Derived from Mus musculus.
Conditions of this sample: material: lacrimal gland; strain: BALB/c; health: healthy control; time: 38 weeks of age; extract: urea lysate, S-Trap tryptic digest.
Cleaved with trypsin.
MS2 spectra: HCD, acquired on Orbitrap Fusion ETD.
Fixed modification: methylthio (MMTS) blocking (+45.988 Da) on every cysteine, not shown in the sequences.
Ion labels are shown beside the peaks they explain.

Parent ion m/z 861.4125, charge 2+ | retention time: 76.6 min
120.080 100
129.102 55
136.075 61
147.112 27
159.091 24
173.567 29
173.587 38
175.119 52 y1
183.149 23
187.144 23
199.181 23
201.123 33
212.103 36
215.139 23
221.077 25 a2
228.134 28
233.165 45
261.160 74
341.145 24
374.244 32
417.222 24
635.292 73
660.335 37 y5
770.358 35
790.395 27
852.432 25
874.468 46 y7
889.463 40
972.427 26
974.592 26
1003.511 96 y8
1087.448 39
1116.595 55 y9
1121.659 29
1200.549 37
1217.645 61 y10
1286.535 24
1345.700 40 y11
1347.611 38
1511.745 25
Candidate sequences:
#1 CVQQTIETIEENIR	very high
Elemental formula: C70H120N20O26S2
Monoisotopic mass: 1720.8124 Da
Precursor mass error: -1.1 ppm
Source protein: Endoplasmic reticulum aminopeptidase 1 (Erap1, Q9EQH2)
Species: Mus musculus
Measured neutral mass: 1720.810 Da